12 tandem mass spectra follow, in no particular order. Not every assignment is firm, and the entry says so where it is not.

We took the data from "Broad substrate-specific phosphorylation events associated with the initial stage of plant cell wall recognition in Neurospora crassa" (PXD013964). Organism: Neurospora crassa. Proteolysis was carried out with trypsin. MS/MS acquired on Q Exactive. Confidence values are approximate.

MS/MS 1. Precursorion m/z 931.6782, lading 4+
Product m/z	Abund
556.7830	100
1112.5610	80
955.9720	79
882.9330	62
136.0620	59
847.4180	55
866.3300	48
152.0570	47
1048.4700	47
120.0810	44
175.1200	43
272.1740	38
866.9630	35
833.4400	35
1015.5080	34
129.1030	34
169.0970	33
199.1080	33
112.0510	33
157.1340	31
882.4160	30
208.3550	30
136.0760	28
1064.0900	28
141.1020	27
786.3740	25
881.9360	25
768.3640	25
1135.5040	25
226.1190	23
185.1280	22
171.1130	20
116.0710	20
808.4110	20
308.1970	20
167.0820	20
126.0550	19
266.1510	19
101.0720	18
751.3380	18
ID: unassigned

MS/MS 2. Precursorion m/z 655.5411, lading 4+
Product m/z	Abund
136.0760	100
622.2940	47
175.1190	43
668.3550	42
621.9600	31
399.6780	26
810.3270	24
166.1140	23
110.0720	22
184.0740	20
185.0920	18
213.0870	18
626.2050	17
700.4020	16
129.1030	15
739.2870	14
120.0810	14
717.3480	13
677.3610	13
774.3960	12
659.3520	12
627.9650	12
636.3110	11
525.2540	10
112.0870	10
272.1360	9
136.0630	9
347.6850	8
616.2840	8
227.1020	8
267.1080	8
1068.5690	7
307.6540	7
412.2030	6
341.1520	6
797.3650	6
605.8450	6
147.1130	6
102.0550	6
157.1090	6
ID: HEDEDLAYPDPERPSS[Phospho]PSLLDR picked at isotope +1 (moderate); else HEDEDLAYPDPERPS[Phospho]SPSLLDR picked at isotope +1 (very weak)
Ions assigned for the first candidate:
175.1190 y1 +R
700.4020 y6
717.3480 y12 2+
267.1080 b2 +HE
626.2050 b5 +DED
739.2870 b6 +L
810.3270 b7 +A
157.1090 y1-H2O
272.1360 y2-H2O
668.3550 y12-H3PO4 2+
774.3960 y14-H3PO4 2+
185.0920 internal-PS
213.0870 internal-PD
227.1020 internal-PE
102.0550 immonium E
110.0720 immonium H
112.0870 immonium R-NH3
136.0760 immonium Y

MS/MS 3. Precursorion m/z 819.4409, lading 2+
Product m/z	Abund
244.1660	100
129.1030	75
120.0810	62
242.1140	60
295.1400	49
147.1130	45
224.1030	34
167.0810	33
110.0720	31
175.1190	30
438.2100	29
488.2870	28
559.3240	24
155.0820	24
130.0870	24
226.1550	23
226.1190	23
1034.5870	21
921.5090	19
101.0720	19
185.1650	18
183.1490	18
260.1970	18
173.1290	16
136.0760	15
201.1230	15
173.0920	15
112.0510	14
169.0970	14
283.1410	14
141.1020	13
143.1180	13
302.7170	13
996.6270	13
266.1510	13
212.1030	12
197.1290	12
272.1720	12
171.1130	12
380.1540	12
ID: ATSLTS[Phospho]PVLKAPFPK picked at isotope +1 (weak); else ATSLT[Phospho]SPVLKAPFPK picked at isotope +1 (very weak); else ATS[Phospho]LTSPVLKAPFPK picked at isotope +1 (very weak)
Ions assigned for the first candidate:
147.1130 y1 +K
244.1660 y2 +P
488.2870 y4 +PF
559.3240 y5 +A
996.6270 y9
173.0920 b2 +AT
129.1030 y1-H2O
130.0870 y1-NH3
226.1550 y2-H2O
155.0820 b2-H2O
242.1140 b3-H2O
120.0810 immonium F

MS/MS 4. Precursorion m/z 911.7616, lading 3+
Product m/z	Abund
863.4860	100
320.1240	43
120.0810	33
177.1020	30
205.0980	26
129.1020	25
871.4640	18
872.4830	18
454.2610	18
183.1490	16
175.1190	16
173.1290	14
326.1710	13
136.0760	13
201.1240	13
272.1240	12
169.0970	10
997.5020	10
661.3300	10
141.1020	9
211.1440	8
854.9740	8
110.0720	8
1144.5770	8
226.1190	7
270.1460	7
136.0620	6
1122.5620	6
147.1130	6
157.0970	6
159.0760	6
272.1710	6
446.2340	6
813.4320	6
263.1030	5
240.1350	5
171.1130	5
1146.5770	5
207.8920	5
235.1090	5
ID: GFDAPLDSTGLDATKFGS[Phospho]PISQSPSR picked at isotope +2 (strong)
Ions assigned:
175.1190 y1 +R
446.2340 y4 +SPS
661.3300 y6 +SQ
871.4640 y8 +PI
205.0980 b2 +GF
320.1240 b3 +D
997.5020 y10-H3PO4
1144.5770 y11-H3PO4
177.1020 a2
272.1240 internal-SPS
326.1710 internal-PLD
120.0810 immonium F

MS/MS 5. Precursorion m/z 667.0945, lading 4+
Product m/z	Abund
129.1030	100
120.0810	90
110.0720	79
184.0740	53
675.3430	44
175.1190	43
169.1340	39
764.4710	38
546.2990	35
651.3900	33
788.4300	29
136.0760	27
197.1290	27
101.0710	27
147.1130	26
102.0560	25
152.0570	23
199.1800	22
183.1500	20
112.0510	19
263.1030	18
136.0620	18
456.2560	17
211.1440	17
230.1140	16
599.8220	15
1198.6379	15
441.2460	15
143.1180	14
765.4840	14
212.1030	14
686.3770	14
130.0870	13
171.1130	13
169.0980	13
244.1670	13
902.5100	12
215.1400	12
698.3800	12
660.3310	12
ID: KPTGGPLLLFDTQPSEAKS[Phospho]LVEEK picked at isotope +1 (moderate); else KPTGGPLLLFDTQPS[Phospho]EAKSLVEEK picked at isotope +1 (very weak)
Ions assigned for the first candidate:
147.1130 y1 +K
441.2460 b5
651.3900 b7 +PL
764.4710 b8 +L
129.1030 y1-H2O
130.0870 y1-NH3
686.3770 y6-H3PO4
1198.6379 y11-H3PO4
599.8220 y11-H3PO4 2+
212.1030 internal-GGP
101.0710 immonium Q
102.0560 immonium E
120.0810 immonium F

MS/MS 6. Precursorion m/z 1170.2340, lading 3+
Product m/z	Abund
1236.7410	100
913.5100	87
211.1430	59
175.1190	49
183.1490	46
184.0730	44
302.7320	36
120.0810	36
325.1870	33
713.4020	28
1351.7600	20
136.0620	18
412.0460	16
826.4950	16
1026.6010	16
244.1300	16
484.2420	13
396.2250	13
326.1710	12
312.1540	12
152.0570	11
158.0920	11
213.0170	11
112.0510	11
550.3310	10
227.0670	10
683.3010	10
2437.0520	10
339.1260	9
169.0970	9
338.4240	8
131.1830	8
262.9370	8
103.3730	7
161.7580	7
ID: DT[Phospho]LTAASSEGLSLGDDPLN[Deamidated]AFDPLISIYYLVR picked at isotope +1 (very weak); else DTLT[Phospho]AASSEGLSLGDDPLNAFDPLISIYYLVR picked at isotope +2 (very weak); else DTLTAAS[Phospho]SEGLSLGDDPLNAFDPLISIYYLVR picked at isotope +2 (very weak); else DTLTAASS[Phospho]EGLSLGDDPLNAFDPLISIYYLVR picked at isotope +2 (very weak)
Ions assigned for the first candidate:
175.1190 y1 +R
550.3310 y4 +YLV
713.4020 y5 +Y
826.4950 y6 +I
913.5100 y7 +S
1026.6010 y8 +I
1236.7410 y10 +PL
1351.7600 y11 +D
158.0920 y1-NH3
312.1540 b3-H3PO4
484.2420 b5-H3PO4
183.1490 internal-PL-CO
211.1430 internal-PL
244.1300 internal-TAA
326.1710 internal-DPL
120.0810 immonium F

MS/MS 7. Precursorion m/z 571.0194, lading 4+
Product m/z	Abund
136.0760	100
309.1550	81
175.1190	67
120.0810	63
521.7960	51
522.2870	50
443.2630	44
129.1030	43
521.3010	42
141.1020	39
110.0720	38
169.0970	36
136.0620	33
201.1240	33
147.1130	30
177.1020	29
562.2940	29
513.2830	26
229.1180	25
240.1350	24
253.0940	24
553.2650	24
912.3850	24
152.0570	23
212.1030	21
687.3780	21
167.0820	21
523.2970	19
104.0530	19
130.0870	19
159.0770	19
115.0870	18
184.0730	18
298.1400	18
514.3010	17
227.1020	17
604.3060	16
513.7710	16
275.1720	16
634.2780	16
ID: IANPEAYASAAPAAS[Phospho]TEAAPAAGK picked at isotope +1 (weak); else IANPEAYASAAPAAST[Phospho]EAAPAAGK picked at isotope +1 (very weak); else IANPEAY[Phospho]ASAAPAASTEAAPAAGK picked at isotope +1 (very weak)
Ions assigned for the first candidate:
147.1130 y1 +K
275.1720 y3 +AG
443.2630 y5 +PA
514.3010 y6 +A
129.1030 y1-H2O
130.0870 y1-NH3
513.7710 y12-H3PO4 2+
562.2940 y13-H3PO4 2+
240.1350 internal-AAP
298.1400 internal-PEA
136.0760 immonium Y

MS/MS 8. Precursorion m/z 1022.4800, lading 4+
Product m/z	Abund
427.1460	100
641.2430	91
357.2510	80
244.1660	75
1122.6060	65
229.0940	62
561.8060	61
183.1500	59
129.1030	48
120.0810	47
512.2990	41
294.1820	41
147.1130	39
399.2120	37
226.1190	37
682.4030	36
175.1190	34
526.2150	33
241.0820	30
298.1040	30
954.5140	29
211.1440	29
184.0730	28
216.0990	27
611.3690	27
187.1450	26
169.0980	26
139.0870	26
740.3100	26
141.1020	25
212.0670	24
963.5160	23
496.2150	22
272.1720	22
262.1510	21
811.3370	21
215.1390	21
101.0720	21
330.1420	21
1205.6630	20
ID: NNTTTPTNEPITITNQNSSNQGNHNHSLY[Phospho]QTLNPIK picked at isotope +1 (very weak); else NNTTT[Phospho]PTNEPITITNQNSSNQGNHNHSLYQTLNPIK picked at isotope +1 (very weak); else NNTTTPTNEPITITNQNSSNQGNHNHSLYQT[Phospho]LNPIK picked at isotope +1 (very weak)
Ions assigned for the first candidate:
147.1130 y1 +K
357.2510 y3 +PI
229.0940 b2 +NN
330.1420 b3 +T
129.1030 y1-H2O
212.0670 b2-NH3
101.0720 immonium Q

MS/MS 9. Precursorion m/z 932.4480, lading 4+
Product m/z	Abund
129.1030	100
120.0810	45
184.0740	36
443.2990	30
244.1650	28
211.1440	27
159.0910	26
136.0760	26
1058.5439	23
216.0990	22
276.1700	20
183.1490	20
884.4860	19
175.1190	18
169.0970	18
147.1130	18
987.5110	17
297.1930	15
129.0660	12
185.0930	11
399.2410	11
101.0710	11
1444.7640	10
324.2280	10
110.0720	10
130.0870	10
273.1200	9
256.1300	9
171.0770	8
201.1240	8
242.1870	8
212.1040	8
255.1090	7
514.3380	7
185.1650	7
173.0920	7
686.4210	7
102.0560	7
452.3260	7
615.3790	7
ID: TNGTATT[Phospho]LPLLKPLVEYGSDDEDGVAGDEATAPAKK picked at isotope +2 (very weak); else TNGTAT[Phospho]TLPLLKPLVEYGSDDEDGVAGDEATAPAKK picked at isotope +2 (very weak); else TNGTATTLPLLKPLVEYGS[Phospho]DDEDGVAGDEATAPAKK picked at isotope +2 (very weak); else TNGT[Phospho]ATTLPLLKPLVEYGSDDEDGVAGDEATAPAKK picked at isotope +2 (very weak)
Ions assigned for the first candidate:
147.1130 y1 +K
443.2990 y4 +PAK
514.3380 y5 +A
615.3790 y6 +T
686.4210 y7 +A
987.5110 y10 +GDE
1058.5439 y11 +A
216.0990 b2 +TN
273.1200 b3 +G
129.1030 y1-H2O
130.0870 y1-NH3
255.1090 b3-H2O
297.1930 internal-PAK
324.2280 internal-LPL
452.3260 internal-PLLK
102.0560 immonium E
136.0760 immonium Y

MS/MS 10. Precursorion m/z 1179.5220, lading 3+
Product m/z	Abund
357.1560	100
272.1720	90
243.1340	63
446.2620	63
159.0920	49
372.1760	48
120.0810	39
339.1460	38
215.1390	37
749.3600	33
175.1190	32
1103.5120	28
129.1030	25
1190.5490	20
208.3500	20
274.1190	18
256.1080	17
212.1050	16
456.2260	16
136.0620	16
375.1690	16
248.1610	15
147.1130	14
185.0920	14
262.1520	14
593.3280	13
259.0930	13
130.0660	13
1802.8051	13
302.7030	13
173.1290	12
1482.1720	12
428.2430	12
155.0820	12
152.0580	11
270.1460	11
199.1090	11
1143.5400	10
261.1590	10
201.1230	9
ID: WSTVPGFGSSSTPSKQPSMES[Phospho]VSPEQPNFESR picked at isotope +2 (moderate); else WSTVPGFGSSSTPSKQPS[Phospho]MESVSPEQPNFESR picked at isotope +2 (very weak)
Ions assigned for the first candidate:
175.1190 y1 +R
262.1520 y2 +S
749.3600 y6
1103.5120 y9 +PEQ
1190.5490 y10 +S
274.1190 b2 +WS
375.1690 b3 +T
1802.8051 y16-H3PO4
1482.1720 y28-H3PO4 2+
256.1080 b2-H2O
357.1560 b3-H2O
456.2260 b4-H2O
155.0820 internal-PG
173.1290 internal-TV-CO
185.0920 internal-PS
199.1090 internal-TP
201.1230 internal-TV
212.1050 internal-PN
120.0810 immonium F
159.0920 immonium W

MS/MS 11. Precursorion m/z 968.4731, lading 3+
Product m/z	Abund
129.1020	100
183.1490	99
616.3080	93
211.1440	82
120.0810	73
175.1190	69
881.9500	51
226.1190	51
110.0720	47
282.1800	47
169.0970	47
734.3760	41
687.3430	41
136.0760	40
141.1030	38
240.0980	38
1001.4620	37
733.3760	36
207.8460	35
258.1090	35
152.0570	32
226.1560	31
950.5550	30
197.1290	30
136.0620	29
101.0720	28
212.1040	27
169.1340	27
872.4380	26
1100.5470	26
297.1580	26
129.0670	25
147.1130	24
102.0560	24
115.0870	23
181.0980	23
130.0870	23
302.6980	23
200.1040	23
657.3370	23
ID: KTATT[Phospho]PMLNPQALNQLVENAAPSQER picked at isotope +1 (very weak); else KTAT[Phospho]TPMLNPQALNQLVENAAPSQER picked at isotope +1 (very weak); else KT[Phospho]ATTPMLNPQALNQLVENAAPSQER picked at isotope +1 (very weak)
Ions assigned for the first candidate:
175.1190 y1 +R
616.3080 y5
687.3430 y6 +A
872.4380 y8 +NA
1001.4620 y9 +E
1100.5470 y10 +V
101.0720 immonium Q
102.0560 immonium E

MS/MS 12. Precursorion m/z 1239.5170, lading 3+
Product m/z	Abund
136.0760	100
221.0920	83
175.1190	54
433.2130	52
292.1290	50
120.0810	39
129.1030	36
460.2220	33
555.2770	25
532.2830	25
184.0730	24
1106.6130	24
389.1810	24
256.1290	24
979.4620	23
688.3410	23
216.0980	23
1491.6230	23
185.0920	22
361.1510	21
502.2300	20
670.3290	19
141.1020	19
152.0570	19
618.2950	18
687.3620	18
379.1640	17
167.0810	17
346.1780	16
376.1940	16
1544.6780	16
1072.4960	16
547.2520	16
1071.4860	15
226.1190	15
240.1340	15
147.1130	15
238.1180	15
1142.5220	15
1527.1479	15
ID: YGASSVAPSENPFRQDNPFDNDNDYQS[Phospho]SVGGGSR picked at isotope +2 (weak); else YGASSVAPSENPFRQDNPFDNDNDYQSS[Phospho]VGGGSR picked at isotope +2 (very weak)
Ions assigned for the first candidate:
175.1190 y1 +R
376.1940 y4 +GGS
433.2130 y5 +G
532.2830 y6 +V
221.0920 b2 +YG
292.1290 b3 +A
379.1640 b4 +S
688.3410 y8-H3PO4
979.4620 y10-H3PO4
361.1510 b4-H2O
547.2520 b6-H2O
167.0810 internal-PS-H2O
185.0920 internal-PS
216.0980 internal-GAS
238.1180 internal-APS-H2O
256.1290 internal-APS
120.0810 immonium F
136.0760 immonium Y